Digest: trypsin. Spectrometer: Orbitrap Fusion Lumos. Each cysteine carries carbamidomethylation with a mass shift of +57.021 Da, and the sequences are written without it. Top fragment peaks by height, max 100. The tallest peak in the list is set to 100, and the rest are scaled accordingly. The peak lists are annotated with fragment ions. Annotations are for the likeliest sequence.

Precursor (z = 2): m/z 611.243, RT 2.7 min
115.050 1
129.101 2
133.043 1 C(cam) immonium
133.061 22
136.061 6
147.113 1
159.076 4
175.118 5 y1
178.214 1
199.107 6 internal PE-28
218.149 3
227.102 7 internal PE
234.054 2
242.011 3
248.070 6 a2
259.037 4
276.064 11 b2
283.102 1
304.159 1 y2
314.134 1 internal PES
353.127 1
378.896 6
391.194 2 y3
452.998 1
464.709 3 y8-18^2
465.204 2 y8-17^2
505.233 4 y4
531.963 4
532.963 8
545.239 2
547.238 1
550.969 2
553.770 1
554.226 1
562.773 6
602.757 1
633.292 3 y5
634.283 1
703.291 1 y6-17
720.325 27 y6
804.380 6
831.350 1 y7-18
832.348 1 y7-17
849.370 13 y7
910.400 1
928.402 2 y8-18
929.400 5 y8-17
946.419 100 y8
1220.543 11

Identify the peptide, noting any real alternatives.
DCPESQNSER
Confidence in the match: almost certain, 99%

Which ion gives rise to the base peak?
The m/z 946.419 peak is y8, meaning the last 8 residues (PESQNSER), charge 1+.

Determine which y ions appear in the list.
y1, y2, y3, y4, y5, y6, y7 and y8.